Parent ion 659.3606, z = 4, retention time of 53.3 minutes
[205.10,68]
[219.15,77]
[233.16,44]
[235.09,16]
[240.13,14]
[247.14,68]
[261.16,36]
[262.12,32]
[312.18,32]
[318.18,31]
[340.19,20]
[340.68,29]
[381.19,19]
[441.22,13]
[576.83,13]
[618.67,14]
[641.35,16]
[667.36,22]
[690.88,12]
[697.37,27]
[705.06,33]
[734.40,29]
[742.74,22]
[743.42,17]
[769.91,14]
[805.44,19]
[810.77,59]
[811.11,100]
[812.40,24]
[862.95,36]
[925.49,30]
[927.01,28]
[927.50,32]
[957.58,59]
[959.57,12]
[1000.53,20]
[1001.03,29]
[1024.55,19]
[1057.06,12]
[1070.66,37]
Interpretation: GFGFILFKDAASVEKVLDQKEHR
Reliability: 90%
Monoisotopic mass: 2633.3966 Da | Protein: Heterogeneous nuclear ribonucleoprotein A/B (HNRNPAB, Q99729) | Protein positions: 111-133 | Observed mass: 2633.413 Da | Stretches of unproven order: G1-F2, Q19-K20, H22-R23
Annotated peaks: b2 = 205.10, int FI-CO = 233.16, int FI = 261.16, b3 = 262.12, y2 = 312.18, int GFI = 318.18, y5-H2O++ = 340.19, y5-NH3++ = 340.68, y3 = 441.22, y9++ = 576.83, y10++ = 641.35, y17+++ = 667.36, y11++ = 690.88, y5 = 697.37, y18+++ = 705.06, y12++ = 734.40, y19+++ = 742.74, y13++ = 769.91, y14++ = 805.44, y21+++ = 810.77, y21+++ iso1 = 811.11, y6 = 812.40, y15++ = 862.95, y7 = 925.49, y16++ = 927.01, y17++ = 1000.53, y17++ iso1 = 1001.03, y8 = 1024.55, y18++ = 1057.06

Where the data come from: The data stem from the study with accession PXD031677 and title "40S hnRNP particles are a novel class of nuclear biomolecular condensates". Taxonomy: Homo sapiens. Protease: trypsin.